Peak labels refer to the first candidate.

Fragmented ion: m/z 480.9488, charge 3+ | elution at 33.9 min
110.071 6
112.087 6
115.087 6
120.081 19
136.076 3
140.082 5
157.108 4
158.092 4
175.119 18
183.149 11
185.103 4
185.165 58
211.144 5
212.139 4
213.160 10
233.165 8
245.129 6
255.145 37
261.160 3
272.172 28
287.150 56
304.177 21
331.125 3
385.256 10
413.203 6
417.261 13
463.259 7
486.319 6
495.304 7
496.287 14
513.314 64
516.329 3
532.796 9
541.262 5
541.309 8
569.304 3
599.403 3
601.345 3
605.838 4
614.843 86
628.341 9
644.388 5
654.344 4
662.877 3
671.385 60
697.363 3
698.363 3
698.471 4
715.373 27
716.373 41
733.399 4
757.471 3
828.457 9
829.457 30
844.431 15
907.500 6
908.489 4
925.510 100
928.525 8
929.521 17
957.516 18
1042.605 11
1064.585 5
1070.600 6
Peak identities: {"Imm-R-NH3": 112.087, "Imm-F": 120.081, "y_1-H2O": 157.108, "y_1-NH3": 158.092, "y_1": 175.119, "PI-CO internal": 183.149, "a_2": 185.165, "PI internal": 211.144, "b_2": 213.160, "LF-CO internal": 233.165, "y_2-NH3": 255.145, "LF internal": 261.160, "y_2": 272.172, "FR internal": 304.177, "SDQ internal": 331.125, "y_3": 385.256, "PISD internal": 413.203, "LFR internal": 417.261, "y_8++": 463.259, "y_4-H2O": 495.304, "y_4-NH3": 496.287, "y_4": 513.314, "b_4": 516.329, "y_9-NH3++": 532.796, "PISDQ internal": 541.262, "y_9++": 541.309, "y_10-H2O++": 605.838, "y_10++": 614.843, "y_5": 628.341, "PISDQL internal": 654.344, "y_11-NH3++": 662.877, "y_11++": 671.385, "y_6-H2O": 697.363, "y_6": 715.373, "y_7": 828.457, "y_8-H2O": 907.500, "y_8-NH3": 908.489, "y_8": 925.510, "b_8": 928.525, "y_9-NH3": 1064.585}
ID: VLFRPISDQLPR, probability 99%
Chemical formula: C66H109N19O17 | Calculated monoisotopic mass: 1439.8249 Da | Cleavages seen: 11 of 11 | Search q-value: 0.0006 | Observed mass: 1439.825 Da | Stretches of unproven order: none

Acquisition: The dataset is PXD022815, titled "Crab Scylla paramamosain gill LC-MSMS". The sample originates from Scylla paramamosain. The proteins underwent trypsin digestion. Setup: Orbitrap Fusion Lumos, HCD.